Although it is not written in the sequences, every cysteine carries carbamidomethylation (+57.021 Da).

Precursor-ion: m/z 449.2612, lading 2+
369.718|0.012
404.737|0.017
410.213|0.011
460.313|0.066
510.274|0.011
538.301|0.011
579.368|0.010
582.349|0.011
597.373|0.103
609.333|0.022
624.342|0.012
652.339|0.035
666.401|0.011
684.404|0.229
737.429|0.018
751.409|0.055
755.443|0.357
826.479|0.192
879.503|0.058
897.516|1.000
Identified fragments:
- y3, 460.313
- y4, 597.373
- y5, 684.404
- y6, 755.443
- y7, 826.479
- b6, 652.339
- b7, 751.409
- y5-H2O, 666.401
- y6-H2O, 737.429
- y7-H2O++, 404.737
- a6, 624.342
- prec, 897.516
- SHK[+86.0368]V internal, 538.301
Peptide matches:
1. AAASHK[+86.0368]VK [good]
Mods: hydroxyisobutyrylation on K6; Elemental formula: C39H68N12O12; Theoretical neutral mass: 896.5080 Da; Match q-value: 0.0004; Order not fixed by the main ion series: none

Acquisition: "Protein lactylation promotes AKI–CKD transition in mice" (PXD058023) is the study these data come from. Source organism: Mus musculus. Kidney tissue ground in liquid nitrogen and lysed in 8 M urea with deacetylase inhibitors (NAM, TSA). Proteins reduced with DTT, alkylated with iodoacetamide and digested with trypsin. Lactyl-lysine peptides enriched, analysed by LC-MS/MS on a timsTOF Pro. The sample: material: kidney. Protein cleavage by trypsin. Mass spectrometer used: timsTOF Pro. Processing: isotope clusters collapsed and converted to charge 1; other peaks left as measured.